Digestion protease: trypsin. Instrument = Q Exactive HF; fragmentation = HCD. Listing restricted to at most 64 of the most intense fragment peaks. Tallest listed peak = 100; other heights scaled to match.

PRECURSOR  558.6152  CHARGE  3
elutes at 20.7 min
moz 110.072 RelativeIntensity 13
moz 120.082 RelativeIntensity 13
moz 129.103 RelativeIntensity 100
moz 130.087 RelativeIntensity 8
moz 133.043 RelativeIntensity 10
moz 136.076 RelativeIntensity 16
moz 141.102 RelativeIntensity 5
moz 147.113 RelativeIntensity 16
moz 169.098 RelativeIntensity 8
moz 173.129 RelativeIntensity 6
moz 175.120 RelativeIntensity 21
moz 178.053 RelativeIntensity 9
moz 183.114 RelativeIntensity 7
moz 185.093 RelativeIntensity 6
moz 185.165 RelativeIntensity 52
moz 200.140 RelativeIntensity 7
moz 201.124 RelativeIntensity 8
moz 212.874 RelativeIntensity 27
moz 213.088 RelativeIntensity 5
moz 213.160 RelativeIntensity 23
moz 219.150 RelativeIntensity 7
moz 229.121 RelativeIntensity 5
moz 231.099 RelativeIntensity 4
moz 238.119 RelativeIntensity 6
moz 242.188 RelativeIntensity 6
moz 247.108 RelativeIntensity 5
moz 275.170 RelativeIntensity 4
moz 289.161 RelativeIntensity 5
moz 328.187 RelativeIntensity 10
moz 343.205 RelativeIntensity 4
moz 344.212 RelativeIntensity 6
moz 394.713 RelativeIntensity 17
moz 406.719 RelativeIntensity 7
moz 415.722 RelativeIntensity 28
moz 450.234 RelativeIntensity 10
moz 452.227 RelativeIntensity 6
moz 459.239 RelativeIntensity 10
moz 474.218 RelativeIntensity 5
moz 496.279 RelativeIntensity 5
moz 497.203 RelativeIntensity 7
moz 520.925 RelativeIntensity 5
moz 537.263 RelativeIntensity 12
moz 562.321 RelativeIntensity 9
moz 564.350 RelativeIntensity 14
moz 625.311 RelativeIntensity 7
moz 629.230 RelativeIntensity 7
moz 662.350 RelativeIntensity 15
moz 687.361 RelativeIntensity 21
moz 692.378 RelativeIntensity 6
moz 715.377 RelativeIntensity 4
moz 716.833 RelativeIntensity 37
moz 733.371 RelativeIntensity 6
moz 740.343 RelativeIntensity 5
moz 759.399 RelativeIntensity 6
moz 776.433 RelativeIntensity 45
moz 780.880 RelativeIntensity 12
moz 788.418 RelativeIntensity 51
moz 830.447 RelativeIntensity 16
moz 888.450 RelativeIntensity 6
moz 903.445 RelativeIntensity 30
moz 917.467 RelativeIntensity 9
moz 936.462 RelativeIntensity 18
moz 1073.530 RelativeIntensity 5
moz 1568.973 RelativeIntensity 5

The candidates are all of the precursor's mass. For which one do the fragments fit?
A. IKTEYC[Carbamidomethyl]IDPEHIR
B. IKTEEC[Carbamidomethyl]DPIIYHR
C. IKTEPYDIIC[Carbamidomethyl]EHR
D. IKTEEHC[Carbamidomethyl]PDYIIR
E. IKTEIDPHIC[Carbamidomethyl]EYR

D.

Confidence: 99%
Matched peaks:
- 110.072: H immonium
- 133.043: C(cam) immonium
- 136.076: Y immonium
- 175.120: y1+
- 242.188: b2+
- 497.203: internal TEEH
- 520.925: y12+++
- 537.263: y8++
- 564.350: y4+
- 662.350: y5-NH3+
- 716.833: y11++
- 759.399: y6-NH3+
- 776.433: y6+
- 780.880: y12++
- 936.462: y7+
- 1073.530: y8+